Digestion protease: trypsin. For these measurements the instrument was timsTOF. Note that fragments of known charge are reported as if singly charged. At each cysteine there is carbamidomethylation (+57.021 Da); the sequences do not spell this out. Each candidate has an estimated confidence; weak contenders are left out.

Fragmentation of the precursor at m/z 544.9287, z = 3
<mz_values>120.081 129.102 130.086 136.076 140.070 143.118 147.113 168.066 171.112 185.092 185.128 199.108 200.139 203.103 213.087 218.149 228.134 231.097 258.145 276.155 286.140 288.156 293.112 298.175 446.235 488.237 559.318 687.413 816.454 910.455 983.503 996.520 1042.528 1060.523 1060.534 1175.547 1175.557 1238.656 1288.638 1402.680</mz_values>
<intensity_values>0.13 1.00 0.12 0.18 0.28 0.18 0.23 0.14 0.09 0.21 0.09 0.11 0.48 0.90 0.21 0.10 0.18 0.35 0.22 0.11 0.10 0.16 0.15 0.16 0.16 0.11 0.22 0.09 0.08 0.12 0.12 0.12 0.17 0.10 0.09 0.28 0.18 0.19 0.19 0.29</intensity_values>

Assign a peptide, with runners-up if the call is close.
TENLDDEEKLNNAK
Conf.: firm, 99%

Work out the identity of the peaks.
147.113  y1
218.149  y2
446.235  y4
559.318  y5
687.413  y6
816.454  y7
1060.523  y9
1175.557  y10
1288.638  y11
1402.680  y12
231.097  b2
129.102  y1-18
130.086  y1-17
200.139  y2-18
213.087  b2-18
203.103  a2
228.134  internal NL
258.145  internal EK